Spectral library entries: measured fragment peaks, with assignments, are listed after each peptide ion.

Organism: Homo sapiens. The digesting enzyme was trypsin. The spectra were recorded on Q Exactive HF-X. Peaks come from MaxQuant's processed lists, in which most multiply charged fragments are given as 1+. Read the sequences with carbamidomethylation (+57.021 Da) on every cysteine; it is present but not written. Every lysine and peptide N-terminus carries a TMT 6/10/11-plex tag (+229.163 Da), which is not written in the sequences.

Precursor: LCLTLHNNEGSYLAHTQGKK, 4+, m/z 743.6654
110.071 ... 19 "immonium H"
136.076 ... 3 "immonium Y"
175.119 ... 7
230.171 ... 16 "whole tag"
321.157 ... 2
376.277 ... 2 "y1"
503.286 ... 3 "b2"
561.273 ... 7
616.370 ... 3 "b3"
699.408 ... 3 "b4-18"
717.418 ... 9 "b4"
790.557 ... 2 "y3"
830.503 ... 8 "b5"
918.615 ... 3 "y4"
967.562 ... 4 "b6"
1019.664 ... 5 "y5"
1081.605 ... 3 "b7"
1109.578 ... 2
1156.723 ... 7 "y6"
1176.628 ... 2
1195.648 ... 2 "b8"
1227.761 ... 5 "y7"
1247.667 ... 3
1318.704 ... 7
1450.744 ... 6 "b11-18"
1549.814 ... 3
1647.962 ... 4 "y11"
1650.863 ... 3
1668.917 ... 9
1721.899 ... 4
1777.008 ... 2 "y12"
1819.964 ... 4
1892.027 ... 3
2000.021 ... 4
2005.091 ... 2 "y14"
2055.040 ... 5
2072.058 ... 35
2211.173 ... 3
2229.183 ... 100
2954.625 ... 2
Certainty: 99%

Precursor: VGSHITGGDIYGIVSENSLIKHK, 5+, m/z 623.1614
110.072 ... 12 "immonium H"
120.081 ... 6
136.076 ... 19 "immonium Y"
230.171 ... 16 "whole tag"
232.141 ... 2
331.126 ... 9 "int. SEN"
376.277 ... 10 "y1"
386.261 ... 3 "b2"
473.294 ... 5 "b3"
513.336 ... 10 "y2"
582.358 ... 13 "a4"
610.353 ... 27 "b4"
695.442 ... 2 "a5"
723.335 ... 3
723.437 ... 12 "b5"
806.474 ... 3 "b6-18"
824.485 ... 11 "b6"
870.595 ... 12 "y3"
881.507 ... 4 "b7"
938.528 ... 5 "b8"
983.680 ... 11 "y4"
1035.545 ... 5 "b9-18"
1053.556 ... 100 "b9"
1096.763 ... 6 "y5"
1138.645 ... 14 "a10"
1166.641 ... 27 "b10"
1183.796 ... 9 "y6"
1239.758 ... 3
1283.699 ... 3
1297.840 ... 14 "y7"
1329.705 ... 6 "b11"
1357.792 ... 5
1386.726 ... 24 "b12"
1402.821 ... 3
1426.882 ... 8 "y8"
1495.896 ... 5 "y9-18"
1513.915 ... 31 "y9"
1595.962 ... 3 "y10-17"
1612.985 ... 11 "y10"
1783.092 ... 4 "y12"
Certainty: 99%